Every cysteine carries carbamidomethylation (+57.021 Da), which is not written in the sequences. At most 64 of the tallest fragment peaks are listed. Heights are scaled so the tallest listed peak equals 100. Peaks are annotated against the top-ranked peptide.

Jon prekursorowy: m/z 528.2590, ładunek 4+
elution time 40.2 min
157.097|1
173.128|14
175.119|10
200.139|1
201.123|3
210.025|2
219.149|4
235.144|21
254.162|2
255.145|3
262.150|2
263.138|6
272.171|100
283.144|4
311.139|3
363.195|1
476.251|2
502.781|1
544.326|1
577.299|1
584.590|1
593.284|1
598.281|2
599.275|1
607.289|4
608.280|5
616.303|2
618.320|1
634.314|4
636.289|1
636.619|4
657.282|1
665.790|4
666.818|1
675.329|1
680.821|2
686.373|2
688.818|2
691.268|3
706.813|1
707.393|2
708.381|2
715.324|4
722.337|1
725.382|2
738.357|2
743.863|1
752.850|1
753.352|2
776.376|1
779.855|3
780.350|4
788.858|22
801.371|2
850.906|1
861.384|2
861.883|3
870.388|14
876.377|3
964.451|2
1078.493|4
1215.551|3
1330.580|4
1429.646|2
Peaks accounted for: 175.119 is y1 | 235.144 is a2 | 254.162 is y2-18 | 255.145 is y2-17 | 263.138 is b2 | 272.171 is y2 | 283.144 is int YF-28 | 311.139 is int YF | 618.320 is y10(2+) | 666.818 is y11-17(2+) | 675.329 is y11(2+) | 738.357 is b12(2+) | 743.863 is y12(2+) | 801.371 is y13(2+) | 850.906 is y14(2+)
Candidate peptides:
1) VYFVDHNNRTTQFTDPR | 99%
Molecular formula: C93H136N28O29
Calculated mass: 2109.0028 Da
Mass error: +1.9 ppm
Protein: E3 ubiquitin-protein ligase SMURF2 (SMURF2, Q9HAU4)
Position in protein: 313-329
Precursor neutral mass: 2109.007 Da

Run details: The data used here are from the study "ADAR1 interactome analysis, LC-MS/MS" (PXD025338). The sample analysed here came from Homo sapiens. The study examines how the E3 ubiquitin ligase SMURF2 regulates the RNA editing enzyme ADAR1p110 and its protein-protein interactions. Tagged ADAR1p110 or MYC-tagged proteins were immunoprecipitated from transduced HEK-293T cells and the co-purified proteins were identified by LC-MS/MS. The digestion used trypsin. Run on Q Exactive, fragmented with HCD.